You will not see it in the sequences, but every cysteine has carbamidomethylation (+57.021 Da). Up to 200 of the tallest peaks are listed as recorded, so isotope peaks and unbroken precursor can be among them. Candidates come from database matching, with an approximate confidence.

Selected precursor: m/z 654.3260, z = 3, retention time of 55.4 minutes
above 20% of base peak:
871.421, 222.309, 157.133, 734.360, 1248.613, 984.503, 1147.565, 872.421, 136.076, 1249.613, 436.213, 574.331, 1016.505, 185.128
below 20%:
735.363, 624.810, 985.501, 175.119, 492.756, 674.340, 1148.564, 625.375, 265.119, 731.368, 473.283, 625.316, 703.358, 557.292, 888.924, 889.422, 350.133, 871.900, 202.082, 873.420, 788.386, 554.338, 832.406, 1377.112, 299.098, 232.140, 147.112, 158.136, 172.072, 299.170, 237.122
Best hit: AINSNGGVTYIHCTAGLGR
How sure: 0.99
Theoretical neutral mass: 1959.9585 Da
Error: -1.2 ppm
Labelled peaks:
871.421 y8
157.133 a2
734.360 y7
1248.613 y11
984.503 y9
1147.565 y10
872.421 y8 isotope
136.076 immonium Y
1249.613 y11 isotope
436.213 y8++
574.331 y6
185.128 b2
735.363 y7 isotope
624.810 y11++
985.501 y9 isotope
175.119 y1
492.756 y9++
674.340 y12++
1148.564 y10 isotope
265.119 internal TY
731.368 y14++
473.283 y5
625.316 y11++ isotope
888.924 y17++
889.422 y17++ isotope
202.082 internal NS
873.420 y8 2nd isotope
788.386 y15++
232.140 y2
158.136 a2 isotope
172.072 internal NG
299.170 b3
237.122 internal TY-CO

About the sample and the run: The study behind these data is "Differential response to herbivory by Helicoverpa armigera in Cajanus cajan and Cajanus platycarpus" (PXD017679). The sample derives from Cajanus cajan. Digestion: trypsin. The spectra were recorded on Q Exactive HF.